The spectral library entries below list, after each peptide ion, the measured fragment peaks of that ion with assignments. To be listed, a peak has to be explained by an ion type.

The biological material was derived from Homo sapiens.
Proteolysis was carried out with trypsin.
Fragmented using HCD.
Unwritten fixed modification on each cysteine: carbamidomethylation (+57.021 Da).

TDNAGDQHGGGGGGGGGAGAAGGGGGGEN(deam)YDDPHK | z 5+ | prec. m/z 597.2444
101.071  11 Q immonium; 102.055  28 E immonium; 115.050  9 internal GG; 129.065  16 internal AG; 129.102  11 y1-H2O; 136.075  11 Y immonium;
147.113  16 y1; 172.071  9 internal GGG; 186.087  12 internal NA; 187.071  15 internal GE; 189.087  8 a2; 200.103  9 internal AGA;
217.081  16 b2; 229.093  8 internal GGGG; 235.118  10 internal PH; 245.075  8 internal EN(deam); 331.126  10 b3; 363.211  11 y3-H2O;
381.224  90 y3; 496.243  13 y4; 595.239  26 y11^2; 611.268  41 y5; 623.750  10 y12^2; 648.253  26 b16^2;
652.263  61 y13^2; 667.754  41 b17-H2O^2; 676.767  77 b17^2; 680.774  100 y14^2; 712.280  12 b18^2; 716.292  14 y15^2;
731.781  11 b19-H2O^2; 732.281  42 b19-NH3^2; 740.791  48 b19^2; 767.305  11 b20-H2O^2; 774.328  15 y6; 871.353  12 y7-H2O;
889.366  58 y7
Confidence: very strong

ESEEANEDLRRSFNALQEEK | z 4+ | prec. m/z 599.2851
101.071  4 Q immonium; 102.055  55 a1; 120.081  9 F immonium; 129.102  31 y1-H2O; 130.086  14 y1-NH3; 147.113  24 y1;
189.087  11 a2; 199.071  31 b2-H2O; 203.102  3 y3^2; 217.082  8 b2; 231.097  6 internal EE-CO; 241.082  24 internal EE-H2O;
242.150  5 internal LQ; 258.145  19 y2-H2O; 259.093  12 internal EE; 276.156  23 y2; 328.114  11 b3-H2O; 387.192  4 y3-H2O;
405.197  4 y3; 457.155  6 b4-H2O; 497.608  23 y12^3; 515.245  3 y4-H2O; 516.232  5 y4-NH3; 533.256  6 y4;
535.952  4 y13^3; 578.963  8 y14^3; 616.978  41 y15^3; 640.657  100 y16^3; 683.672  57 y17^3; 726.685  33 y18^3;
745.902  5 y12^2; 746.410  5 y12^2+i; 755.697  13 y19^3; 866.384  3 b15-NH3^2
Confidence: very strong